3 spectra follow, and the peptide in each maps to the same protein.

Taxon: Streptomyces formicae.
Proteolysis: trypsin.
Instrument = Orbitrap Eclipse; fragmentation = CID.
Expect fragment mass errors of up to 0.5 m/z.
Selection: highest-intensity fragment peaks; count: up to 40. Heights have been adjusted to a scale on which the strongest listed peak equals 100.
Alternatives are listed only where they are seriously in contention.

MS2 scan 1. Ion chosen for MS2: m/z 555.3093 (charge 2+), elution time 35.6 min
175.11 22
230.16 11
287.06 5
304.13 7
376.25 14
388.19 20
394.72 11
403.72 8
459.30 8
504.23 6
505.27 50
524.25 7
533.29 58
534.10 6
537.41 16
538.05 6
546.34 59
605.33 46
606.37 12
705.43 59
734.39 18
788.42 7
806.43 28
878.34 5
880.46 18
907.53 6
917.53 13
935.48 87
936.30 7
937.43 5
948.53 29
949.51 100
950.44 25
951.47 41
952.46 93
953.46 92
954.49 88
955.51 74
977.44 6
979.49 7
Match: (tmtpro)-AETVTER (99%)
Matched peaks:
b6 935.48
precursor-H2O++ 546.34
b4 705.43
b2 505.27
y5 605.33
b5 806.43
y1 175.11
y3-NH3 388.19
y6 734.39
b1 376.25
b6-H2O 917.53
b3 606.37
b5-H2O 788.42
b6 isotope 936.30
y2 304.13
y4 504.23
a6 907.53
y2-NH3 287.06

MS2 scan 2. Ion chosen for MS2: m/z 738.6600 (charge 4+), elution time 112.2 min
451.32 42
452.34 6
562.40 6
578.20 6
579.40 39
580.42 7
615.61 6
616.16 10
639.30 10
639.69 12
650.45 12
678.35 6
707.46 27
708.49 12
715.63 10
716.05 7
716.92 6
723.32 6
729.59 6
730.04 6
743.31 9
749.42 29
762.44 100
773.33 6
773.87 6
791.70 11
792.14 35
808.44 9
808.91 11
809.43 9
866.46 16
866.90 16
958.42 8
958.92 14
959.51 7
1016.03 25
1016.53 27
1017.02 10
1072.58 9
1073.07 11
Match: (tmtpro)-SRDLVDALEELADLADLTGAQK(tmtpro) (99%)
Matched peaks:
y1 451.32
y2 579.40
y4 707.46
b16++ 1016.53
b13++ 866.46
b15++ 958.92
y3 650.45
y4 isotope 708.49
b17++ 1073.07
b12++ 808.91
y5 808.44
y2 isotope 580.42
y1 isotope 452.34
y2-NH3 562.40
b11++ 773.33

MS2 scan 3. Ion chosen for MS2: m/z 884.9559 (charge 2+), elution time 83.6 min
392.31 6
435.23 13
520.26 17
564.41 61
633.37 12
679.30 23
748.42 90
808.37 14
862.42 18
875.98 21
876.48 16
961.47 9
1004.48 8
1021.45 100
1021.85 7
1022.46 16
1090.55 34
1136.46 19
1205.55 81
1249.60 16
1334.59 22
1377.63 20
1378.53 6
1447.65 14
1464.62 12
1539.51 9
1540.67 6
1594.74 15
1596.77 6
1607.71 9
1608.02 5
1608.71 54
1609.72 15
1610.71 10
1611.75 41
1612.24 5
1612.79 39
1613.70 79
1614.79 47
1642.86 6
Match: (tmtpro)-SGALDNVEDELFR (99%)
Matched peaks:
y8 1021.45
b5 748.42
b9 1205.55
y4 564.41
b8 1090.55
y5 679.30
b10 1334.59
precursor-H2O++ 875.98
y12 1377.63
y9 1136.46
b6 862.42
b3 520.26
y10 1249.60
b12 1594.74
b11 1447.65
y6 808.37
y3 435.23
b4 633.37
b7 961.47
y8-NH3 1004.48
y12 isotope 1378.53
b1 392.31

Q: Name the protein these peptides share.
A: ATP synthase subunit delta (atpH, A0A291QG59).

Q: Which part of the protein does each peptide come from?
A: SRDLVDALEELADLADLTGAQK (94-115), SGALDNVEDELFR (116-128), AETVTER (165-171).

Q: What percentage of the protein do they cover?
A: 42 of 274 residues covered (15%).